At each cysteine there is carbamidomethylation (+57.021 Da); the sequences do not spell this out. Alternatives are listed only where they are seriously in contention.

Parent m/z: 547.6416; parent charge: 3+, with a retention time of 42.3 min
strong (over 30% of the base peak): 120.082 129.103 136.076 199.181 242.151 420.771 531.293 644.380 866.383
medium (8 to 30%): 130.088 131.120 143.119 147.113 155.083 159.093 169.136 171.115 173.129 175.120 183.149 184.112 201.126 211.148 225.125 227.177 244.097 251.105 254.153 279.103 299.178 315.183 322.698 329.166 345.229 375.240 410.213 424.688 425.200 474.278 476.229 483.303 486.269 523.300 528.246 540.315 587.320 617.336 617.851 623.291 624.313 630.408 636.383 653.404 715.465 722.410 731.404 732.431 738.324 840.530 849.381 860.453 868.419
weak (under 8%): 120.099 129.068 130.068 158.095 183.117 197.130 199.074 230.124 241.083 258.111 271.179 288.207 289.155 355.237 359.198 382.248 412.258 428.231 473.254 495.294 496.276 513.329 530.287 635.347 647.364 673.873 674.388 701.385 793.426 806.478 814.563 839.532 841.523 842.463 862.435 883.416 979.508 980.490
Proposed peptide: LQIQGLQESLGEGIR - confident, 99%
Monoisotopic mass: 1639.8893 Da
Mass error: +8.3 ppm
Matched intensity: 30%
Bonds covered: 13 of 14
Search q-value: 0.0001
Protein match: Glycine N-acyltransferase-like protein 1 (GLYATL1, Q969I3)
Residues: 101-115
Residues the ladder does not order: L1-Q2
Interpreted peaks:
y(1) 175.120
y(2) 288.207
y(3) 345.229
y(4) 474.278
y(5) 531.293
y(6) 644.380
y(6)^2+ 322.698
y(7) 731.404
y(8) 860.453
b(2) 242.151
b(3) 355.237
b(4) 483.303
b(5) 540.315
b(6) 653.404
y(1)-17 158.095
y(2)-17 271.179
b(2)-17 225.125
b(5)-17 523.300
b(6)-17 636.383
b(9)-18 979.508
int(IQGL) 412.258

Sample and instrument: Source organism: Homo sapiens. Recorded for this sample: material: kidney biopsy, formalin-fixed paraffin-embedded; clinical group: focal segmental glomerulosclerosis (children). Protease used: trypsin. Data were collected with HCD fragmentation on Q Exactive HF.